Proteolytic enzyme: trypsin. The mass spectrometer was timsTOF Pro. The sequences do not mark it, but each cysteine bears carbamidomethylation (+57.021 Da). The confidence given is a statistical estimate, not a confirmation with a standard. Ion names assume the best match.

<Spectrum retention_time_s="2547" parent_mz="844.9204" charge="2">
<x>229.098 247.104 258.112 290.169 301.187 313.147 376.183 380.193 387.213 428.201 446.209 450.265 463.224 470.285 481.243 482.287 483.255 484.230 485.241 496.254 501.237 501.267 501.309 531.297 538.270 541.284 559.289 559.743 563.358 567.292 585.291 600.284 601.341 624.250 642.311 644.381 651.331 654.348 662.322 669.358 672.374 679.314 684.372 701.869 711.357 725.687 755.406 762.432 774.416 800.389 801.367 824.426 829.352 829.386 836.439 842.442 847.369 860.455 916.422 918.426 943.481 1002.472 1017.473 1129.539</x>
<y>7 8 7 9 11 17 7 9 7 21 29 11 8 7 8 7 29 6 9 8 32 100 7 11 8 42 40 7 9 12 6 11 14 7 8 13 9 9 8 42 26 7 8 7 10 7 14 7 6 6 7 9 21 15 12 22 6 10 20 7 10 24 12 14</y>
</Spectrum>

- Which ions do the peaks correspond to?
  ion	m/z
y3 +TGL	290.169
y5 +PN	501.267
y7 +PA	669.358
y8 +C	829.386
y9 +S	916.422
y10 +T	1017.473
b4	446.209
b5 +L	559.289
b6 +L	672.374
b8 +TS	860.455
y5-H2O	483.255
b4-H2O	428.201
b5-H2O	541.284
b7-H2O	755.406
b8-H2O	842.442
b9-H2O	1002.472
a5	531.297
a6	644.381
int. PAPN	380.193
int. PAPNT	481.243

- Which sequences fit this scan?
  {"ACITLLTSCPAPNTGL": "99%"}

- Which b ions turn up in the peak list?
  b4, b5, b6 and b8.

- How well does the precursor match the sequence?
  Expected m/z 844.9209; deviation -0.6 ppm.